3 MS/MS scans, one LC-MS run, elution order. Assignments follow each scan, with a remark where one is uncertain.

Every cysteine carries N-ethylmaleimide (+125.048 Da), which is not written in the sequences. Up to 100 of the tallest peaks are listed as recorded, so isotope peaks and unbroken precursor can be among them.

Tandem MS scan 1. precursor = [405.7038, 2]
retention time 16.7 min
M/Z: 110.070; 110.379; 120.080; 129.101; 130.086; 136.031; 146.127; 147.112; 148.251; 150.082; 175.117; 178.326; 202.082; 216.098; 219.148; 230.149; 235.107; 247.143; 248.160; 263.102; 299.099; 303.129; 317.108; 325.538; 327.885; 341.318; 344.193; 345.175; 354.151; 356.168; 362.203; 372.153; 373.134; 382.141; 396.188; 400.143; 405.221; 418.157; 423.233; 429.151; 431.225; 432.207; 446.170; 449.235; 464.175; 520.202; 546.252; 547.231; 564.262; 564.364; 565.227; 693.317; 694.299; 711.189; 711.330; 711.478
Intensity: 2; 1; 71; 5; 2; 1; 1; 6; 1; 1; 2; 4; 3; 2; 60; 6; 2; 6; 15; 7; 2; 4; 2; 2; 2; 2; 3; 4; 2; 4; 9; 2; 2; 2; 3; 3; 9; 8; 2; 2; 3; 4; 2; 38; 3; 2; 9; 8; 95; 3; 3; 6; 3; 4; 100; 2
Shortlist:
1) VFDSNTK	98%
Calculated monoisotopic mass: 809.3919 Da
Mass error: +1.4 ppm
Bond coverage: 6 of 6
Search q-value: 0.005
Peak labels: 120.080: F immonium | 129.101: y1-H2O | 130.086: y1-NH3 | 147.112: y1 | 202.082: int(SN) | 216.098: int(NT) | 219.148: a2 | 230.149: y2-H2O | 235.107: int(FD-CO) | 247.143: b2 | 248.160: y2 | 263.102: int(FD) | 299.099: int(DSN-H2O) | 303.129: int(SNT) | 317.108: int(DSN) | 344.193: y3-H2O | 345.175: y3-NH3 | 356.168: y6++ | 362.203: y3 | 418.157: int(DSNT) | 431.225: y4-H2O | 432.207: y4-NH3 | 449.235: y4 | 464.175: int(FDSN) | 546.252: y5-H2O | 547.231: y5-NH3 | 564.262: y5 | 693.317: y6-H2O | 694.299: y6-NH3 | 711.330: y6

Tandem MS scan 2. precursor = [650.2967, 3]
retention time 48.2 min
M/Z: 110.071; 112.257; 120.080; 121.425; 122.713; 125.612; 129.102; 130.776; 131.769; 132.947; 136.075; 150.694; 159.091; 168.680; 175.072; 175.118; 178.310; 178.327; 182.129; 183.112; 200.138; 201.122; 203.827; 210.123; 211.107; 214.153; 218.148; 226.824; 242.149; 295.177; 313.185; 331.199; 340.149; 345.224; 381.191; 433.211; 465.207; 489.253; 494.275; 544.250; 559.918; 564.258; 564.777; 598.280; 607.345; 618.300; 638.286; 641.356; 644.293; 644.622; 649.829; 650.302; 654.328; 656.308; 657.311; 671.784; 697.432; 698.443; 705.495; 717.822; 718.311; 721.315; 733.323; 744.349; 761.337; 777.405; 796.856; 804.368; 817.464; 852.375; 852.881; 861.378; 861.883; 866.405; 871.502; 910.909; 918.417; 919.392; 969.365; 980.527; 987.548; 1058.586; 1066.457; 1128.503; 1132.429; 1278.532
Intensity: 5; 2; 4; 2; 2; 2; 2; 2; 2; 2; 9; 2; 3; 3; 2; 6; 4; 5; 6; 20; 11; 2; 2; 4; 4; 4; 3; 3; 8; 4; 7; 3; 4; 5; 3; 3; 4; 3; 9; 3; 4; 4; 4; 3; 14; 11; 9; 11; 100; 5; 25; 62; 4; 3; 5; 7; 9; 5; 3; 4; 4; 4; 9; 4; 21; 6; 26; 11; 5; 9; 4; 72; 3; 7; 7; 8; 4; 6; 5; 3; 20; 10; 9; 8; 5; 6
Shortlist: unknown

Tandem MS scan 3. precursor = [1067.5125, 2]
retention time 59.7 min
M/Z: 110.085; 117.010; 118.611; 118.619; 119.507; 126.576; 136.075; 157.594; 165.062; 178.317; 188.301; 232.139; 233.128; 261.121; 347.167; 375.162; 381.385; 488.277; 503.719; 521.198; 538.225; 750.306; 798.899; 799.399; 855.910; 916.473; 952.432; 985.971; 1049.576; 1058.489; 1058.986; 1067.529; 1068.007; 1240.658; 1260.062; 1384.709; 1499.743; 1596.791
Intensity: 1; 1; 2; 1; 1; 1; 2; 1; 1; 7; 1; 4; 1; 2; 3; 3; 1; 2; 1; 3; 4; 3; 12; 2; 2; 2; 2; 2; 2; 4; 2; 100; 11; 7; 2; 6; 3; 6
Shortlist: unassigned

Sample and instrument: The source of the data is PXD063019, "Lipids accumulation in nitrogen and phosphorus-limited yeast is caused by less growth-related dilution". Organisms in this study: Yarrowia lipolytica and Rhodotorula toruloides. Sample conditions: strain: IFO0880; material: cells; method: label-free data-dependent acquisition, Orbitrap Fusion Lumos. The protease here was trypsin. Fragmentation type: HCD.